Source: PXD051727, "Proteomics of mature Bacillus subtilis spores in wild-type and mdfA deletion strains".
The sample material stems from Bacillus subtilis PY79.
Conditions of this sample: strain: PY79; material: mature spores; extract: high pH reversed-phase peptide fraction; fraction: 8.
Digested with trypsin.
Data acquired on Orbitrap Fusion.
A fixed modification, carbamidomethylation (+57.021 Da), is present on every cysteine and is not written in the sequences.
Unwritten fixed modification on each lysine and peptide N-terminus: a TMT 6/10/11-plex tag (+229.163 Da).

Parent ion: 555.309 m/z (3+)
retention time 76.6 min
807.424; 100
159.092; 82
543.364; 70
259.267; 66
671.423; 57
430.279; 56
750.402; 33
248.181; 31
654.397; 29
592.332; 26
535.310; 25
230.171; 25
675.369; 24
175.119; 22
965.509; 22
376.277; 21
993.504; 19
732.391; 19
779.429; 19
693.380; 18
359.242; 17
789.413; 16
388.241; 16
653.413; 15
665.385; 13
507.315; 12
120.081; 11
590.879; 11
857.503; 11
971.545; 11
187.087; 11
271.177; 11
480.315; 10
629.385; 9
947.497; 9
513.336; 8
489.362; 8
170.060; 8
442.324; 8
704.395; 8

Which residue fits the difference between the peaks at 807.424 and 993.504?
Spacing 186.080 -> tryptophan (W), residue mass 186.079.

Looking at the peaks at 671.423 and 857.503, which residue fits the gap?
The interval measures 186.080 and matches tryptophan (W), residue mass 186.079.

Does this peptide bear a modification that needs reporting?
No modification to report.

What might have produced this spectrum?
TGFGTGGWQLAALR
How sure: secure
Other candidates: none found

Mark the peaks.
120.081: imm(F)
159.092: imm(W)
175.119: y1
230.171: cleaved tag
271.177: y2-NH3
359.242: y3
388.241: b2
430.279: y4
507.315: a3
535.310: b3
543.364: y5
592.332: b4
654.397: y6-NH3
665.385: a5
671.423: y6
675.369: b5-H2O
693.380: b5
732.391: b6-H2O
750.402: b6
779.429: a7
789.413: b7-H2O
807.424: b7
857.503: y7
965.509: a8
971.545: y9
993.504: b8

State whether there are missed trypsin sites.
Zero.